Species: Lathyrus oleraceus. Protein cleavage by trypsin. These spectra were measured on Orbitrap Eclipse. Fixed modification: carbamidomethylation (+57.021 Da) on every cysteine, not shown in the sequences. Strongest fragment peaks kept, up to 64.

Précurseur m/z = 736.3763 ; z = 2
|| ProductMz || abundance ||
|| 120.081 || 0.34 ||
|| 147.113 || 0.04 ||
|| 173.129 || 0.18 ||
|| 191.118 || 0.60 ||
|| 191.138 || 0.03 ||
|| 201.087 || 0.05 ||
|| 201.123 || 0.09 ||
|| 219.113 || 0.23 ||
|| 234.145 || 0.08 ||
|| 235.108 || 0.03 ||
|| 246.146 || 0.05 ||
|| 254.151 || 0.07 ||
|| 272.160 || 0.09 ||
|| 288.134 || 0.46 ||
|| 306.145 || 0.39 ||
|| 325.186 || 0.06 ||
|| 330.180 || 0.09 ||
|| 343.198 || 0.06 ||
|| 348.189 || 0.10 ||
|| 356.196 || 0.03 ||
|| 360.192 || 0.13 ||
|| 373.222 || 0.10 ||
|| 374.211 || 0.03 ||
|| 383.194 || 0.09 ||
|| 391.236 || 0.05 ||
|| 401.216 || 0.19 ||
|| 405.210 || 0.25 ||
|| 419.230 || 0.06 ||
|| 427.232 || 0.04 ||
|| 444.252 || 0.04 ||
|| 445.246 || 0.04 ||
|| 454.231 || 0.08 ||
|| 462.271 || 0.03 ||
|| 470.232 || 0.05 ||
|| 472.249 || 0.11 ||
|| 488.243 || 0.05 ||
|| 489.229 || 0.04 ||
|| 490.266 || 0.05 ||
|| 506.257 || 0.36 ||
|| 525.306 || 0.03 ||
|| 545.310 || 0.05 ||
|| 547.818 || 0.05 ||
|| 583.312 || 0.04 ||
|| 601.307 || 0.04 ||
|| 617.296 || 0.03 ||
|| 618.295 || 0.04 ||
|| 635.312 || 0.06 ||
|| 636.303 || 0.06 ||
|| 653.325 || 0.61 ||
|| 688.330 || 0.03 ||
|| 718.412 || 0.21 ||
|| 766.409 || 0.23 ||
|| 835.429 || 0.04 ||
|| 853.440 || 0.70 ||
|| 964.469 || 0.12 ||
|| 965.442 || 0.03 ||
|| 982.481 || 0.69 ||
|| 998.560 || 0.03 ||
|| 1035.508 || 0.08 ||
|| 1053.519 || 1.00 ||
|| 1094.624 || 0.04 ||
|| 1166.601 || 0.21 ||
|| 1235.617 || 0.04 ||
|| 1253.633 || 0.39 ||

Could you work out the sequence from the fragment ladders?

The precursor m/z of 736.3763 at charge 2+ translates to a neutral mass of 1470.738 Da.

y series (read from the C-terminus; start 19.018, water plus a proton):
y1 147.113: +128.095 = K
y2 234.145: +87.032 = S
y3 348.189: +114.044 = N
y4 405.210: +57.021 = G
y5 506.257: +101.047 = T
y6 653.325: +147.068 = F
y7 766.409: +113.084 = L/I
y8 853.440: +87.031 = S
y9 982.481: +129.041 = E
y10 1053.519: +71.038 = A
y11 1166.601: +113.082 = L/I
y12 1253.633: +87.032 = S
What is left from the last y ion to MH+: 218.11 = perhaps A + F (order unknown)

b ions: N-terminus first, starting mass one proton (1.007):
b2 219.113: +218.106 = perhaps A + F (order unknown)
b3 306.145: +87.032 = S
b4 419.230: +113.085 = L/I
b5 490.266: +71.036 = A

These singly charged ions give only part of the sequence: (218.106 Da)SLAESLFTGNSK. Each L may be isoleucine.

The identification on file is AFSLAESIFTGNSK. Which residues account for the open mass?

The gap of 218.106 is AF, calculated 218.106.
The whole peptide comes to 1470.735 Da, against 1470.738 measured.

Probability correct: 0.99
Peaks accounted for:
- y10, 1053.519
- y8, 853.440
- y9, 982.481
- y6, 653.325
- a2, 191.118
- b3-H2O, 288.134
- b3, 306.145
- y12, 1253.633
- y5, 506.257
- imm F, 120.081
- y4, 405.210
- b2, 219.113
- y7, 766.409
- y11, 1166.601
- b4-H2O, 401.216
- int. SL-CO, 173.129
- y9-H2O, 964.469
- y3, 348.189
- int. SL, 201.123
- y3-H2O, 330.180
- int. SLA, 272.160
- y2, 234.145
- y10-H2O, 1035.508
- int. SLA-H2O, 254.151
- y6-NH3, 636.303
- y6-H2O, 635.312
- b4, 419.230
- a4, 391.236
- y5-H2O, 488.243
- b5, 490.266
- int. AE, 201.087
- y12-H2O, 1235.617
- y5-NH3, 489.229
- y1, 147.113
- y8-H2O, 835.429
- int. FS, 235.108
- b7-H2O, 688.330
- a5, 462.271